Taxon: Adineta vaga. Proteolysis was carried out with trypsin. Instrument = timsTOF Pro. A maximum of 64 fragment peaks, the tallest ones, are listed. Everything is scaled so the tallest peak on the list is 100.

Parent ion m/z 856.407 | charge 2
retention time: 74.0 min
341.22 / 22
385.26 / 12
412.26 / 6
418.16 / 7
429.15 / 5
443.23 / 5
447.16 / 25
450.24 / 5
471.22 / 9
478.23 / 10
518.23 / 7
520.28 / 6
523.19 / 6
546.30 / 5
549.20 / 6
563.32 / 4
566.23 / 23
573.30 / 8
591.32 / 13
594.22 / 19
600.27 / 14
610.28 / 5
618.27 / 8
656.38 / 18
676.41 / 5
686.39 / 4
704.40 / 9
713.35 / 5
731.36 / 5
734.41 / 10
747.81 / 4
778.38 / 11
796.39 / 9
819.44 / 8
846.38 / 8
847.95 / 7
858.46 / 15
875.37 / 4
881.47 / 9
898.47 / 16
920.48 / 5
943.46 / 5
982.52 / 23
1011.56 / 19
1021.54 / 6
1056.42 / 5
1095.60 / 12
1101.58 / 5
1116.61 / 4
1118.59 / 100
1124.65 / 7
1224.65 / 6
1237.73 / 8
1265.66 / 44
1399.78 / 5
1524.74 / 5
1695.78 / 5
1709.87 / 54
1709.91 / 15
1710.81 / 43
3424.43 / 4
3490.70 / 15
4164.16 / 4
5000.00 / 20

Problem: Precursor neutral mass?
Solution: It is 1710.799 Da, since (m/z − 1.00728) × 2 gives that value.

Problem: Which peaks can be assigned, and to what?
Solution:
mz,ion
341.22,y3
412.26,y4
429.15,b4-18
447.16,b4
523.19,internal DMEF
566.23,a5
594.22,b5
656.38,y6
819.44,y7
875.37,b8-18
920.48,y8
1021.54,y9
1118.59,y10
1265.66,y11

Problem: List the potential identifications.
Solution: ADMEFPTTYPFAPPK
Posterior probability: 0.99

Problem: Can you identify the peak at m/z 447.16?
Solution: That's b4 at m/z 447.16, in other words the first 4 residues (ADME), charge 1+.